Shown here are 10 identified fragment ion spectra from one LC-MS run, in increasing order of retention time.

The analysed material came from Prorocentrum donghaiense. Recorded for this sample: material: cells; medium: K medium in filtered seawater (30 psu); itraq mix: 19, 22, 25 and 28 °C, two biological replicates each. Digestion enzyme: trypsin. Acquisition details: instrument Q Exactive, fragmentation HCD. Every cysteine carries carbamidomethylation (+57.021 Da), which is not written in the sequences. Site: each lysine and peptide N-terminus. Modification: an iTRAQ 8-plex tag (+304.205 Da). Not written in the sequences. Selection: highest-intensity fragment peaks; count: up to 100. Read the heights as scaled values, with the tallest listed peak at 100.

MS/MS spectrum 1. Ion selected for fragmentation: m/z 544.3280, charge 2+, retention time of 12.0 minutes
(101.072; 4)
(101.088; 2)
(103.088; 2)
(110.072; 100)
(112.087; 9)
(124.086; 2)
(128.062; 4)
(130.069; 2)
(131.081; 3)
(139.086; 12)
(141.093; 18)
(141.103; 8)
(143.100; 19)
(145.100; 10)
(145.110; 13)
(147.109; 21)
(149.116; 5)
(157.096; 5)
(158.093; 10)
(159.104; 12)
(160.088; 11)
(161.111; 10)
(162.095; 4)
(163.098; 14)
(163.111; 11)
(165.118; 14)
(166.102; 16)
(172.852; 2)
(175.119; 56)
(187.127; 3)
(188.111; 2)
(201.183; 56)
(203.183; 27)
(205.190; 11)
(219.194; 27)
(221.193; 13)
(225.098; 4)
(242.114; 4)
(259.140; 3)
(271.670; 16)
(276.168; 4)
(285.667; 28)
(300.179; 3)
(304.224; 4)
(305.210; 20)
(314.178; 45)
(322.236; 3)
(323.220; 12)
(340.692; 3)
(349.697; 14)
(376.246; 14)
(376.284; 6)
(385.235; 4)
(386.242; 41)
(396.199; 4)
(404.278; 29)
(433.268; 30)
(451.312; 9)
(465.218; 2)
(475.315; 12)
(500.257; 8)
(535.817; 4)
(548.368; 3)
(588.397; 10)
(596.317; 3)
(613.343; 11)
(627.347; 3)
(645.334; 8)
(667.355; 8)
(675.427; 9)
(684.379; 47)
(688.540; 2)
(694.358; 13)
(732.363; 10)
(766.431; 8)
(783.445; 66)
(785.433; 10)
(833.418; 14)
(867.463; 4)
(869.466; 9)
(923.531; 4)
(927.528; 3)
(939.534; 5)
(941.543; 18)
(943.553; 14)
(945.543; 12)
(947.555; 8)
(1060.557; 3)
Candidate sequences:
  VALSHTR (confidence 0.98)
Fragment ions: {"immonium H": 110.072, "y1": 175.119, "y6": 684.379, "b1": 404.278, "tag ion": 305.210, "b2": 475.315, "y5": 613.343, "y1-NH3": 158.093, "b3": 588.397, "immonium R-NH3": 112.087, "b4": 675.427, "y4": 500.257, "y6-NH3": 667.355, "a1": 376.284, "y2": 276.168, "y3-NH3": 396.199, "precursor-NH3++": 535.817, "y5-NH3": 596.317, "y2-NH3": 259.140}

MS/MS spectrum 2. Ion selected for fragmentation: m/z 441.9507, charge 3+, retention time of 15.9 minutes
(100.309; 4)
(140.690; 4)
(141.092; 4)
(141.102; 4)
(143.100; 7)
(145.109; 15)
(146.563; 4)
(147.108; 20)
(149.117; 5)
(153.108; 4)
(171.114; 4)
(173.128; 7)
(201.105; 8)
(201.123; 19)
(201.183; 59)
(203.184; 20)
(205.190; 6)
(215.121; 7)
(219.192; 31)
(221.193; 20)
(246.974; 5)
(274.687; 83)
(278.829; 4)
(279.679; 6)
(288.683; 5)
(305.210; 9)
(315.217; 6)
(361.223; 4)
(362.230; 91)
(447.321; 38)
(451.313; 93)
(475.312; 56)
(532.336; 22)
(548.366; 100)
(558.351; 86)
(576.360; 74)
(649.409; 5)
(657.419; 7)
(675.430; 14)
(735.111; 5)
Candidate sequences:
  GLTVTPK (confidence 0.99)
Fragment ions: {"y2": 548.366, "y1": 451.313, "b1": 362.230, "b3-H2O": 558.351, "y2++": 274.687, "b3": 576.360, "b2": 475.312, "a2": 447.321, "internal TV": 201.123, "b4": 675.430, "tag ion": 305.210, "b4-H2O": 657.419, "internal TV-CO": 173.128, "y3": 649.409}

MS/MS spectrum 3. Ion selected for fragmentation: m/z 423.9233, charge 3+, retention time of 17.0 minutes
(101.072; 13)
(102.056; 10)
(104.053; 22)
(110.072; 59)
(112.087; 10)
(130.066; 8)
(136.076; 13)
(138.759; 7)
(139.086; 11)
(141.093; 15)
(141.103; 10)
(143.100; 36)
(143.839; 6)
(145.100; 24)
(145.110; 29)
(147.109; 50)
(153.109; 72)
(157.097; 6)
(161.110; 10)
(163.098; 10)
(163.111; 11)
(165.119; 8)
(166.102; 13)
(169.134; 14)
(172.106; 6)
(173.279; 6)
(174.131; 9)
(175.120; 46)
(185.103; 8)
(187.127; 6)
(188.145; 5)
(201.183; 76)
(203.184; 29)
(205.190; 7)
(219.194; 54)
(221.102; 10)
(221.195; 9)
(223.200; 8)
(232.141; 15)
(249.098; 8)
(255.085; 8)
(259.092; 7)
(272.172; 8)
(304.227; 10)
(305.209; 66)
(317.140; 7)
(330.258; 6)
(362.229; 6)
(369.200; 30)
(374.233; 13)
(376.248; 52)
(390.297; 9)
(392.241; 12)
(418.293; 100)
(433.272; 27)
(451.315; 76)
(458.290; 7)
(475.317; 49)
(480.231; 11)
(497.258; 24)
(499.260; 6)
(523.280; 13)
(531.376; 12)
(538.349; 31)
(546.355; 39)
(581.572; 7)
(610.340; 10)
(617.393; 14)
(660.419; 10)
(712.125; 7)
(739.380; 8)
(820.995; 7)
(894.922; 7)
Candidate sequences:
  IIEIQHGR (confidence 0.99)
Fragment ions: {"b1": 418.293, "immonium H": 110.072, "y1": 175.120, "y3": 369.200, "y4": 497.258, "y2": 232.141, "immonium Q": 101.072, "b2": 531.376, "y4-NH3": 480.231, "immonium E": 102.056, "y5": 610.340, "immonium R-NH3": 112.087, "b3": 660.419, "a1": 390.297, "y6": 739.380, "y3++": 185.103}

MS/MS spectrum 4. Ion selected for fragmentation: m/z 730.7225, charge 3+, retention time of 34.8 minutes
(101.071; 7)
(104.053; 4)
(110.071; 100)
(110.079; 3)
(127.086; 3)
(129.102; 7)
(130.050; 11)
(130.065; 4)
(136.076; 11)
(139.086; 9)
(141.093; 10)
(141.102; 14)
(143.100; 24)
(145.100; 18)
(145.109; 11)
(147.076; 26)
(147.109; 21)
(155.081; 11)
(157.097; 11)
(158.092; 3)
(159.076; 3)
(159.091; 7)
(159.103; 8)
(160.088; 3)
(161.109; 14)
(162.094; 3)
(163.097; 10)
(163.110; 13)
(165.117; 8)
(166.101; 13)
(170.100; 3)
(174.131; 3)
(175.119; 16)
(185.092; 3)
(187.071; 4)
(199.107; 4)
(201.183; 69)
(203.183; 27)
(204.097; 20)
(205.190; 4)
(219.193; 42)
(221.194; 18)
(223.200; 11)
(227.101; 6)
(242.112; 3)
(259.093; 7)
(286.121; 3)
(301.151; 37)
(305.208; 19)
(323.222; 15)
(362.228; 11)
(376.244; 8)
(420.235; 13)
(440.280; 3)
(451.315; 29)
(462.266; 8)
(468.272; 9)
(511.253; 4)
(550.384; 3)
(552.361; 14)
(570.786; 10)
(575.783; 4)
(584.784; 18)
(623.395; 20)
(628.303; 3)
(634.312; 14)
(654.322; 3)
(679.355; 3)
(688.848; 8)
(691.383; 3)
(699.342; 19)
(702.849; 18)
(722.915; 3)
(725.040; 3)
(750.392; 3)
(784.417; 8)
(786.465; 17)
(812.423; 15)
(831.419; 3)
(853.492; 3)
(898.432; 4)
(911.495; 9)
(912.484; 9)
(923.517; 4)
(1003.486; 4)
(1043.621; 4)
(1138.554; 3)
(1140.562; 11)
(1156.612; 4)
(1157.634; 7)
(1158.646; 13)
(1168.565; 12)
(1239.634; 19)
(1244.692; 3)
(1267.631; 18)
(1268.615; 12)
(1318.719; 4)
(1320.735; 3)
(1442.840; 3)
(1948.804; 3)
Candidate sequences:
  DRDGWSFVHYATK (confidence 0.99)
Fragment ions: {"immonium H": 110.071, "y1": 451.315, "y3": 623.395, "tag ion": 305.208, "y8-NH3": 1239.634, "b9++": 702.849, "b7++": 584.784, "b8": 1267.631, "y4": 786.465, "b8++": 634.312, "y2": 552.361, "b1": 420.235, "b7": 1168.565, "a7": 1140.562, "immonium Y": 136.076, "y5++": 462.266, "immonium W": 159.091, "b7-H2O++": 575.783, "b6-H2O": 1003.486, "b6++": 511.253, "y5": 923.517, "precursor-NH3+++": 725.040, "y10++": 750.392}

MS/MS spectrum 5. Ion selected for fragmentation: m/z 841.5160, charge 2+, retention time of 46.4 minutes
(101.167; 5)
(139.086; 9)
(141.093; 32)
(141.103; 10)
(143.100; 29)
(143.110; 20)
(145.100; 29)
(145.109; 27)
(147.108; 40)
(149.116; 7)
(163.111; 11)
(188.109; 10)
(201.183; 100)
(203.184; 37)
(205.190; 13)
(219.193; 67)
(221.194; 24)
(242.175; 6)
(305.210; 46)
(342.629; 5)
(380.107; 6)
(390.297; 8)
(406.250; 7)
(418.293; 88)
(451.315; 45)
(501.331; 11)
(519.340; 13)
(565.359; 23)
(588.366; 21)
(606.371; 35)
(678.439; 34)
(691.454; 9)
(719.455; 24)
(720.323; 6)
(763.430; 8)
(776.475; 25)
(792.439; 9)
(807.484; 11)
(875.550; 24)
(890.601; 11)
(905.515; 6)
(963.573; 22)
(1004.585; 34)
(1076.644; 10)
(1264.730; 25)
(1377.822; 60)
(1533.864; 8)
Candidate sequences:
  LTSIGVELNK (confidence 0.99)
Fragment ions: {"b1": 418.293, "tag ion": 305.210, "y1": 451.315, "b3": 606.371, "y3": 678.439, "b7": 1004.585, "b5": 776.475, "y9": 1264.730, "b6": 875.550, "b4": 719.455, "y2": 565.359, "y6": 963.573, "b3-H2O": 588.366, "b2": 519.340, "y4": 807.484, "b2-H2O": 501.331, "y7": 1076.644, "a1": 390.297}

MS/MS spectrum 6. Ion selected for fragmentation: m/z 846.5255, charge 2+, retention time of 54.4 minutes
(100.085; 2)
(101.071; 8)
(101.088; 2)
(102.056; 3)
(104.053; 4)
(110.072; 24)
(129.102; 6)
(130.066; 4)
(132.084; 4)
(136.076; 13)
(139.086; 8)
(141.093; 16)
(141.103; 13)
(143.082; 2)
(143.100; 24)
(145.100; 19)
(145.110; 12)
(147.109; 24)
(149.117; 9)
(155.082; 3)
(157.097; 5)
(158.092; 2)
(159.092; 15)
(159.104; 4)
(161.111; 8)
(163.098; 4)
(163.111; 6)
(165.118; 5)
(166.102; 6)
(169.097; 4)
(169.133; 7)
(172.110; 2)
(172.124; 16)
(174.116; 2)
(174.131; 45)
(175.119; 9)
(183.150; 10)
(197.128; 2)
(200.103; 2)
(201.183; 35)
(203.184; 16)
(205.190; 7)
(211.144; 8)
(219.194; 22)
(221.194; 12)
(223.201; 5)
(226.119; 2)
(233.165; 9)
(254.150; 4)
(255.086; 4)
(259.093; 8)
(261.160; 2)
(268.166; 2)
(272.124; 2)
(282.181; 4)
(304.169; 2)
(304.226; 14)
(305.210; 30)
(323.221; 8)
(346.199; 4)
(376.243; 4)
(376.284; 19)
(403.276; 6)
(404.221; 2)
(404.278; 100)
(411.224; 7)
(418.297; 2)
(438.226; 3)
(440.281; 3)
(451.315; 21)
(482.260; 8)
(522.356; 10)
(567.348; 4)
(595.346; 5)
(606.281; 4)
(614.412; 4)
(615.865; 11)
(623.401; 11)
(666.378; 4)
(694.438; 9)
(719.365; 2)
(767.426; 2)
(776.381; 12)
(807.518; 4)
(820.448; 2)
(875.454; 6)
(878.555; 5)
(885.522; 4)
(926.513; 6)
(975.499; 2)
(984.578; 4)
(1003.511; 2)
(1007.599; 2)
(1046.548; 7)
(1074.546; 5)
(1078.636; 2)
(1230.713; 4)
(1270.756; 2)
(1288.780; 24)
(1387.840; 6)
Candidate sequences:
  VPLAEALATAK (confidence 0.99)
Fragment ions: {"b1": 404.278, "tag ion": 305.210, "y10": 1288.780, "y1": 451.315, "a1": 376.284, "y3": 623.401, "y2": 522.356, "y4": 694.438, "internal PLAEA": 482.260, "internal PLAE": 411.224, "y6": 878.555, "internal PLAEAL": 595.346, "y5": 807.518, "internal PLA": 282.181, "b6": 885.522, "b3": 614.412, "immonium E": 102.056, "y7": 1007.599, "y8": 1078.636, "internal AEA": 272.124, "y10-H2O": 1270.756}

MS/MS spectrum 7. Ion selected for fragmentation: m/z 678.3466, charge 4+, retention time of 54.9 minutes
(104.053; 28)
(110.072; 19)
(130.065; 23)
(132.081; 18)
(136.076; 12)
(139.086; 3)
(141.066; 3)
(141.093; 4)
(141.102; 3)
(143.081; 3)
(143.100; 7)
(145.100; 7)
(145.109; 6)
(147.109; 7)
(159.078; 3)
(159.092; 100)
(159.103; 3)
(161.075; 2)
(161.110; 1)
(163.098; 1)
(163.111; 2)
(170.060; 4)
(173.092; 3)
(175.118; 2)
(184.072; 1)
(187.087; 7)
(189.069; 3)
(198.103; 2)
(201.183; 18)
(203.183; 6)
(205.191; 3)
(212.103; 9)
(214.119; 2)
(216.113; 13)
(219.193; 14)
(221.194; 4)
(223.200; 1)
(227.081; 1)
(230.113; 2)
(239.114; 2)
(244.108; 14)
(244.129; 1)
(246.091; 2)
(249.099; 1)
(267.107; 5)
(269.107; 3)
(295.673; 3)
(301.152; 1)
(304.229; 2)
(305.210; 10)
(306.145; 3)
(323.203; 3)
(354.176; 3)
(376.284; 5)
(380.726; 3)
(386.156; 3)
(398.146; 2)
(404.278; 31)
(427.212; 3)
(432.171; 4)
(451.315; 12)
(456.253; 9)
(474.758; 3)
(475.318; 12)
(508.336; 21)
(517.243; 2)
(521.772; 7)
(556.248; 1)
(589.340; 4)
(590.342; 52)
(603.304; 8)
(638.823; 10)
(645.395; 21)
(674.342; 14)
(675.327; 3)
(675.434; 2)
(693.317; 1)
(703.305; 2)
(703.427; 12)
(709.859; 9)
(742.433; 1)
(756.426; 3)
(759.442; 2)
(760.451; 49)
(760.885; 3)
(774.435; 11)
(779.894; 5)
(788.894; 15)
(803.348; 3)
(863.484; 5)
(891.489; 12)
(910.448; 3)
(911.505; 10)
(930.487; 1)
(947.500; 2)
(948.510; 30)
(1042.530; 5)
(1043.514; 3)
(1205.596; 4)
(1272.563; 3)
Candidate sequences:
  VADLGMGWGTAAAYMHEHGK (confidence 0.99)
Fragment ions: {"immonium W": 159.092, "b3": 590.342, "b5": 760.451, "b1": 404.278, "b7": 948.510, "immonium M": 104.053, "y3": 645.395, "y2": 508.336, "immonium H": 110.072, "y12++": 788.894, "internal GW": 244.108, "y9++": 674.342, "internal GW-CO": 216.113, "b4": 703.427, "immonium Y": 136.076, "y1": 451.315, "b2": 475.318, "b6": 891.489, "y4": 774.435, "y5": 911.505, "y8++": 638.823, "tag ion": 305.210, "y10++": 709.859, "y5++": 456.253, "internal GTA-H2O": 212.103, "y7++": 603.304, "y6++": 521.772, "y6": 1042.530, "internal HE": 267.107, "a1": 376.284, "y12-H2O++": 779.894, "y7": 1205.596, "internal YMH": 432.171, "internal MH": 269.107, "internal GM": 189.069, "internal AAY": 306.145, "y14++": 910.448, "internal AA": 143.081, "internal TA": 173.092, "y3++": 323.203, "y4-H2O": 756.426, "internal AAA": 214.119, "internal GM-CO": 161.075, "internal GMG": 246.091, "internal HE-CO": 239.114, "internal GTA": 230.113, "internal MHE": 398.146, "a4": 675.434, "internal TAA": 244.129, "internal GTAA": 301.152, "b7-H2O": 930.487, "b5-H2O": 742.433, "internal HE-H2O": 249.099}

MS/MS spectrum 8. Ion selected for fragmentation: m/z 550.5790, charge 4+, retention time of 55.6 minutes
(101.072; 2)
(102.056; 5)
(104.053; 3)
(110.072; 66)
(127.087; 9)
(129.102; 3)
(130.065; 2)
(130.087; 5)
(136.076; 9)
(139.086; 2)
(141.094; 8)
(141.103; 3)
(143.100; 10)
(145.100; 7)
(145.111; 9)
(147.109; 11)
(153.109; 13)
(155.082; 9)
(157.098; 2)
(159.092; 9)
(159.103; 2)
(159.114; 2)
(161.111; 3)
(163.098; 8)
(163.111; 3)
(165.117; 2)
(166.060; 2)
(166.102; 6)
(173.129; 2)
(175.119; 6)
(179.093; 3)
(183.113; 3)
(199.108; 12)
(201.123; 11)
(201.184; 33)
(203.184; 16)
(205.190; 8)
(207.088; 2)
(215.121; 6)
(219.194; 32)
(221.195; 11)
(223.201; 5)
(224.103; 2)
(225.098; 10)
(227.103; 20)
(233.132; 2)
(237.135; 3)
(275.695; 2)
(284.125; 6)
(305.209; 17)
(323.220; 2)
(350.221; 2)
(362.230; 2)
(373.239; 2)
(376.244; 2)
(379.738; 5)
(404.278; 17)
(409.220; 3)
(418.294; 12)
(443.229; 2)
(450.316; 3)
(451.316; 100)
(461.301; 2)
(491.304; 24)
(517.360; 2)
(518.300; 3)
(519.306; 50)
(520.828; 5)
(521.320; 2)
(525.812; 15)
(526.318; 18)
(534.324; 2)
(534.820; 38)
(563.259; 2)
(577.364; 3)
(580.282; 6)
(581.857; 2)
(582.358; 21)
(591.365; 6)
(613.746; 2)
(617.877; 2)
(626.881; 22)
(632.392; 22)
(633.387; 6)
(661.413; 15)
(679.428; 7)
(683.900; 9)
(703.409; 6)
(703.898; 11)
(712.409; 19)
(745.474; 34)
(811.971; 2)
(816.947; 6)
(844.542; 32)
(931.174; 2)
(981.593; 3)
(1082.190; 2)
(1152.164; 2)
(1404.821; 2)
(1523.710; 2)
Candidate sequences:
  VDILVHSLANGPEVK (confidence 0.99)
Fragment ions: {"y1": 451.316, "immonium H": 110.072, "b2": 519.306, "b7++": 534.820, "b4": 745.474, "b5": 844.542, "b6++": 491.304, "b9++": 626.881, "b3": 632.392, "b8-H2O++": 582.358, "internal PE": 227.103, "b11++": 712.409, "b7-H2O++ isotope": 526.318, "tag ion": 305.209, "b1": 404.278, "b7-H2O++": 525.812, "y3-H2O": 661.413, "internal PE-CO": 199.108, "internal SL": 201.123, "b11-NH3++": 703.898, "internal HS": 225.098, "internal GP-CO": 127.087, "internal GP": 155.082, "b10++": 683.900, "y3": 679.428, "internal GPE": 284.125, "b11-H2O++": 703.409, "b8++": 591.365, "b13-NH3++": 816.947, "immonium E": 102.056, "y4-H2O++": 379.738, "b6": 981.593, "internal SL-H2O": 183.113, "internal HSLA": 409.220, "internal VH": 237.135, "internal SL-CO": 173.129, "b9-H2O++": 617.877, "y2++": 275.695, "internal HS-H2O": 207.088}

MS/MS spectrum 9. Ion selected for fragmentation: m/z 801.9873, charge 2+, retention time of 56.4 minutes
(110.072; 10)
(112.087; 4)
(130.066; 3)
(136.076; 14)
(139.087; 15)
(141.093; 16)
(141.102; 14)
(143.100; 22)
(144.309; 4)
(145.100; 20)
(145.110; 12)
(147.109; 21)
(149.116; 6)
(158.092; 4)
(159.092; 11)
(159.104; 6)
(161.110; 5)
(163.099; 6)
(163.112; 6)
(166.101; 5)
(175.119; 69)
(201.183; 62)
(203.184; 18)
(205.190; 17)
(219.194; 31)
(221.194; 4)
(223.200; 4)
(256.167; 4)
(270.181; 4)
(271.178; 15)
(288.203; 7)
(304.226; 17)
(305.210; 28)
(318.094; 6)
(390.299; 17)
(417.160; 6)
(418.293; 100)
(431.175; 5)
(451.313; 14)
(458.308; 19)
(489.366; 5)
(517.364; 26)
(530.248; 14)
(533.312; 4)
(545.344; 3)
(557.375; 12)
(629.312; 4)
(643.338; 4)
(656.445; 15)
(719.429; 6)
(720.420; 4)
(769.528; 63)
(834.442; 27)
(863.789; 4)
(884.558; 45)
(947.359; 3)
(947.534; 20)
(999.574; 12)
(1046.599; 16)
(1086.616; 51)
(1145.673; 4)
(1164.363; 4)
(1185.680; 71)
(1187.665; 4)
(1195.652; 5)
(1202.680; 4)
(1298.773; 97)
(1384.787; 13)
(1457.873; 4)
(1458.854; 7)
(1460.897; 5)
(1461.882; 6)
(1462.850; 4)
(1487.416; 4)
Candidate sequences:
  LVSDDIVVGIIR (confidence 0.99)
Fragment ions: {"b1": 418.293, "y11": 1185.680, "y1": 175.119, "y7": 769.528, "y10": 1086.616, "y8": 884.558, "tag ion": 305.210, "b5": 834.442, "b2": 517.364, "b6": 947.534, "y4": 458.308, "a1": 390.299, "b7": 1046.599, "y2-NH3": 271.178, "y6": 656.445, "y9": 999.574, "y5": 557.375, "y2": 288.203, "internal SDD": 318.094, "b4": 719.429, "internal VSDD": 417.160, "a2": 489.366, "internal SDDI": 431.175, "b8": 1145.673, "internal VGI": 270.181, "b9": 1202.680, "y1-NH3": 158.092, "immonium R-NH3": 112.087, "internal VVG": 256.167}

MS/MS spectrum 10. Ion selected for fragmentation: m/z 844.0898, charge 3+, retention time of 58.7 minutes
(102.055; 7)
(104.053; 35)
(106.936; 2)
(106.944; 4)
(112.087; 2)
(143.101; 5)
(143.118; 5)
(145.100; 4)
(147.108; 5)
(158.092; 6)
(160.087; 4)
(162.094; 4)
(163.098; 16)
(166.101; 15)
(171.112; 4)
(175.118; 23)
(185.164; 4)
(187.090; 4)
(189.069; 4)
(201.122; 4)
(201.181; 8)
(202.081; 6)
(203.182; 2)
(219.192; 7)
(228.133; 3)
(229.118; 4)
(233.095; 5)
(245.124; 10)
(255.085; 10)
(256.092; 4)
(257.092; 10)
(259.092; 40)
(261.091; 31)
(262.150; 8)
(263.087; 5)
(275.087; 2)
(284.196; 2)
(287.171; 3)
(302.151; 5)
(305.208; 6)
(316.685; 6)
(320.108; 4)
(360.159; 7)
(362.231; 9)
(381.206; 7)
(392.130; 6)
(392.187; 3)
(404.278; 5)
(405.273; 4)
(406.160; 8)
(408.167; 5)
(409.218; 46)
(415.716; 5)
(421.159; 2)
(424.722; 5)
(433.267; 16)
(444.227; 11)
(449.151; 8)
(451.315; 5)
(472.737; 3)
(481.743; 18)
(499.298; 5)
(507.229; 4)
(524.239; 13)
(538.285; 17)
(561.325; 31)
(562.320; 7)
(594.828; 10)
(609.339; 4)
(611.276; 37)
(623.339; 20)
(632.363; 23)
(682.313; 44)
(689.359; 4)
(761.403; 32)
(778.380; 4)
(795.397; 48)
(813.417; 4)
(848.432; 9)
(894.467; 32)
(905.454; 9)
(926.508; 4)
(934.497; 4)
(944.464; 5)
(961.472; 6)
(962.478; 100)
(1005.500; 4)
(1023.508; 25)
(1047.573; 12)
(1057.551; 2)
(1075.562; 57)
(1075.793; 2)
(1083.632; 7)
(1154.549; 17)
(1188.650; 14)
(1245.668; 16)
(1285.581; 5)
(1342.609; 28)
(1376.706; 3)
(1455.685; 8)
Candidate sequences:
  GAQAESGGIIGMMEVIASDFSR (confidence 0.99)
Fragment ions: {"b8": 962.478, "b9": 1075.562, "y7": 795.397, "y3": 409.218, "y6": 682.313, "y5": 611.276, "immonium M": 104.053, "b5": 761.403, "y8": 894.467, "b3": 561.325, "internal ME": 261.091, "y12": 1342.609, "y9": 1023.508, "y1": 175.118, "b4": 632.363, "y10": 1154.549, "b11": 1245.668, "b2": 433.267, "b10": 1188.650, "y4": 524.239, "a9": 1047.573, "y2-NH3": 245.124, "b7": 905.454, "b1": 362.231, "b6": 848.432, "y13": 1455.685, "y2": 262.150, "internal GMME": 449.151, "immonium E": 102.055, "internal MEV": 360.159, "y1-NH3": 158.092, "tag ion": 305.208, "internal MME": 392.130, "internal SGG": 202.081, "internal MM": 263.087, "y11": 1285.581, "internal ME-CO": 233.095, "internal GI-CO": 143.118, "internal IGM": 302.151, "b8-H2O": 944.464, "internal GI": 171.112, "internal GM": 189.069, "internal EV-CO": 201.122, "a2": 405.273, "internal EV": 229.118, "y7-NH3": 778.380, "y9-H2O": 1005.500, "internal GMM": 320.108, "internal GGI": 228.133, "b12": 1376.706, "y3-NH3": 392.187, "immonium R-NH3": 112.087, "b9-H2O": 1057.551, "internal GII": 284.196}